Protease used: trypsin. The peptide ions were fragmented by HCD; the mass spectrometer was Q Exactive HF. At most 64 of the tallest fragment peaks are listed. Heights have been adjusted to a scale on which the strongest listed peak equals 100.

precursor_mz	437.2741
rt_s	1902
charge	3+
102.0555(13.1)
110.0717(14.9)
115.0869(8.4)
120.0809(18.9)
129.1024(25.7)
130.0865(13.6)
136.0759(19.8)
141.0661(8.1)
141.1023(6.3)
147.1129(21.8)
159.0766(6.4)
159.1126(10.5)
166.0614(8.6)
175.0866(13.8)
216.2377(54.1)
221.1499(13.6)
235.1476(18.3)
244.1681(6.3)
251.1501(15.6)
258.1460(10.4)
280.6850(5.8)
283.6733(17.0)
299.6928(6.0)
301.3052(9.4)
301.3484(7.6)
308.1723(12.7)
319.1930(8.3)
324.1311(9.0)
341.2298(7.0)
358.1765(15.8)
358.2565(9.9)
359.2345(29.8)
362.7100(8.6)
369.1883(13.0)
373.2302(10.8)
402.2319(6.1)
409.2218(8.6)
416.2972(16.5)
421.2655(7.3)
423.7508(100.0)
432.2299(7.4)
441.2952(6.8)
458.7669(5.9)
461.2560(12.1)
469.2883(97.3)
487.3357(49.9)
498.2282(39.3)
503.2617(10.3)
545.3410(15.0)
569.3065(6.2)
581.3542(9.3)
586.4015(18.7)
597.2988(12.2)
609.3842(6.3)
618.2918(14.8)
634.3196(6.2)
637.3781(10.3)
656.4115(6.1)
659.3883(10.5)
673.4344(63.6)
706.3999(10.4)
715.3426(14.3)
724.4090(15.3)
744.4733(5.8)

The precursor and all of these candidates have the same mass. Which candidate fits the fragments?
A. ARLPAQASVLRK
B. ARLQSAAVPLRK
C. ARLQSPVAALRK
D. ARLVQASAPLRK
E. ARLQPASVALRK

E, peptide ARLQPASVALRK. Matched b and y ions: 6 for A, 6 for B, 8 for C, 3 for D and 16 for E.

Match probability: 0.99
Peak labels: 129.10: y(1)-H2O, 130.09: y(1)-NH3, 147.11: y(1), 235.15: b(4)(2+), 244.17: y(4)(2+), 258.15: int(ASV), 283.67: b(5)(2+), 319.19: b(6)(2+), 341.23: b(3), 362.71: b(7)(2+), 416.30: y(3), 421.27: y(8)(2+), 441.30: a(4), 469.29: b(4), 487.34: y(4), 586.40: y(5), 609.38: a(6), 637.38: b(6), 656.41: y(6)-NH3, 673.43: y(6), 706.40: b(7)-H2O, 724.41: b(7), 744.47: y(7)
Another precursor seems to contribute: RPDEVPDAGPMK, charge 3, m/z 437.88; its peaks: 369.19: b(3), 432.23: y(4), 498.23: b(4), 503.26: y(5), 597.30: b(5), 618.29: y(6), 715.34: y(7)